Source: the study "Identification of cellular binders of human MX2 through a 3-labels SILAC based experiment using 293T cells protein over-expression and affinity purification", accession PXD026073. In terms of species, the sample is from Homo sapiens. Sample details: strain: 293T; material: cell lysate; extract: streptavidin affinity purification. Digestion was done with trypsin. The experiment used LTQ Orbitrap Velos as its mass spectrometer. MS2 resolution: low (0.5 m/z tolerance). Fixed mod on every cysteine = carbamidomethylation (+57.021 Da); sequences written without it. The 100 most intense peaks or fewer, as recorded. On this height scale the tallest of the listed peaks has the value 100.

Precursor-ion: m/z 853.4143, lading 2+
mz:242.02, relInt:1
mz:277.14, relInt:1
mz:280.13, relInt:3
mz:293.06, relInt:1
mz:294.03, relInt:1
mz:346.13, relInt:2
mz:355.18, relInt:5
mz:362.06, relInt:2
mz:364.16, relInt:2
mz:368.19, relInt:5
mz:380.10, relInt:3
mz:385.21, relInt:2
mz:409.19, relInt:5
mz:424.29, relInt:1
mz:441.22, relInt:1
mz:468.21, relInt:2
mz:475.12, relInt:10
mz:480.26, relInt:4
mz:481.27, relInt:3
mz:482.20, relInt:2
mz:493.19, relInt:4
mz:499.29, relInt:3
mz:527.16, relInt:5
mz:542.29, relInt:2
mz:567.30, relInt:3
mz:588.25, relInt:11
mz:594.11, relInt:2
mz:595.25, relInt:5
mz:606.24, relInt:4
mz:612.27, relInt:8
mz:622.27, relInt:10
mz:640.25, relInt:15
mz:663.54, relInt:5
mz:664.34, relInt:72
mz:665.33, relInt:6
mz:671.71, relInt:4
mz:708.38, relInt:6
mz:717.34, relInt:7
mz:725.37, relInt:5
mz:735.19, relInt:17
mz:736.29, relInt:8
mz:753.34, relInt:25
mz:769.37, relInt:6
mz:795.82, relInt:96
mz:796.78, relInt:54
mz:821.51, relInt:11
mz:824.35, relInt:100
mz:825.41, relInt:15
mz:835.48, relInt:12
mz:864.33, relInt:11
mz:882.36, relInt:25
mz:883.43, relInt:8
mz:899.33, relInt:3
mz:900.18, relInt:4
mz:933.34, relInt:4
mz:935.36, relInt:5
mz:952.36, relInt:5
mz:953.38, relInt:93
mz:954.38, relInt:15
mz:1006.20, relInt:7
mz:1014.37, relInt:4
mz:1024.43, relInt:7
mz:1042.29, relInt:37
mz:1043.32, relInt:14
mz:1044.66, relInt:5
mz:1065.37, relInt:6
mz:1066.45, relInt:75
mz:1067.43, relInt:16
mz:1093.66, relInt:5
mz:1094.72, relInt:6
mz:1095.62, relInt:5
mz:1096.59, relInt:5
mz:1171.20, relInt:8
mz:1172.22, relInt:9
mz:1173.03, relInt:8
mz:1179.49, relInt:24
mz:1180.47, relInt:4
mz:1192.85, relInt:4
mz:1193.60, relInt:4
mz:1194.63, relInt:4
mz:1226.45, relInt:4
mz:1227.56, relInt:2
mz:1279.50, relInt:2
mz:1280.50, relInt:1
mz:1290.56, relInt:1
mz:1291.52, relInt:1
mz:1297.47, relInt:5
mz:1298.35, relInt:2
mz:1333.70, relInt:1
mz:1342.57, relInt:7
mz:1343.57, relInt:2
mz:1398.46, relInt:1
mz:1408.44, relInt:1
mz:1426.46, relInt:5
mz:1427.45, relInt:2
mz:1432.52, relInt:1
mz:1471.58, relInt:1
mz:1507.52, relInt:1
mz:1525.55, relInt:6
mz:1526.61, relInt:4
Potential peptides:
1. FSEYLLECPSAEVR(+6) [99%]
Formula: C69[13C]6H114N18O25S; Calculated monoisotopic mass: 1704.8125 Da; Mass error: +0.9 ppm; Backbone bonds with an ion: 11 of 13; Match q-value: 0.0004; Precursor neutral mass: 1704.814 Da; Residues the ladder does not order: F1-E3
Peaks accounted for:
y(2)	280.13
b(3)-H2O	346.13
b(3)	364.16
y(3)	409.19
y(4)	480.26
a(4)	499.29
b(4)	527.16
y(5)	567.30
a(5)	612.27
b(5)-H2O	622.27
b(5)	640.25
y(6)	664.34
y(6) 13C	665.33
a(6)	725.37
b(6)-H2O	735.19
b(6)-H2O 13C	736.29
b(6)	753.34
y(7)	824.35
y(7) 13C	825.41
b(7)-H2O	864.33
b(7)	882.36
b(7) 13C	883.43
y(8)-H2O	935.36
y(8)	953.38
y(8) 13C	954.38
a(8)	1014.37
b(8)-H2O	1024.43
b(8)	1042.29
b(8) 13C	1043.32
y(9)	1066.45
y(9) 13C	1067.43
y(10)	1179.49
y(10) 13C	1180.47
b(10)	1226.45
b(10) 13C	1227.56
b(11)-H2O	1279.50
b(11)	1297.47
b(11) 13C	1298.35
y(11)	1342.57
y(11) 13C	1343.57
b(12)	1426.46
b(12) 13C	1427.45
b(13)	1525.55
b(13) 13C	1526.61